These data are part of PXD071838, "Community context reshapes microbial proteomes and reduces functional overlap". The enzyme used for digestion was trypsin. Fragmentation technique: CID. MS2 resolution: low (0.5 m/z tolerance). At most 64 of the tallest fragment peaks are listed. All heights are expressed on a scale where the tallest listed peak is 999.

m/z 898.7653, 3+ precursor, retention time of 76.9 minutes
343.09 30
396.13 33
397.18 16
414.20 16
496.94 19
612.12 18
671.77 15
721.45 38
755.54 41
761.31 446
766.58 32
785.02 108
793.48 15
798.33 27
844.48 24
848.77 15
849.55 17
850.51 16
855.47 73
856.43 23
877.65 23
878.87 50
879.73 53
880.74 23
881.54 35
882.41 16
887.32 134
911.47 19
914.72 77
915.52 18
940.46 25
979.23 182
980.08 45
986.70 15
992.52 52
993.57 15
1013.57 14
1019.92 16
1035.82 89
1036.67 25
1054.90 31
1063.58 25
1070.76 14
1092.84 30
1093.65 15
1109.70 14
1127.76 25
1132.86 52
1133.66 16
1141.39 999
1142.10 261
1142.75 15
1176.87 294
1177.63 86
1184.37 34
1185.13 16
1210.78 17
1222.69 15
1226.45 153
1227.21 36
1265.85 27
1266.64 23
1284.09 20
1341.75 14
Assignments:
m/z 343.09: b_3
m/z 396.13: b_4-H2O
m/z 721.45: b_7-NH3
m/z 761.31: y_20^3
m/z 785.02: y_21^3 or y_13-NH3^2
m/z 798.33: y_6
m/z 855.47: y_7
m/z 856.43: y_7+i
m/z 878.87: y_15^2
m/z 914.72: y_16^2
m/z 979.23: y_17^2
m/z 992.52: y_8
m/z 993.57: y_8+i
m/z 1035.82: y_18^2
m/z 1063.58: y_9
m/z 1092.84: y_19^2
m/z 1141.39: y_20^2
m/z 1176.87: y_21^2
m/z 1226.45: y_22^2
Interpretation: QDVAPNLEAGNMLMFAHGFNINYK (secure)
Matched intensity: 66%
Bond coverage: 12 of 23
Protein's organism: Butyrivibrio fibrisolvens
Order not fixed by the main ion series: Q1-D2, G10-F15, F19-K24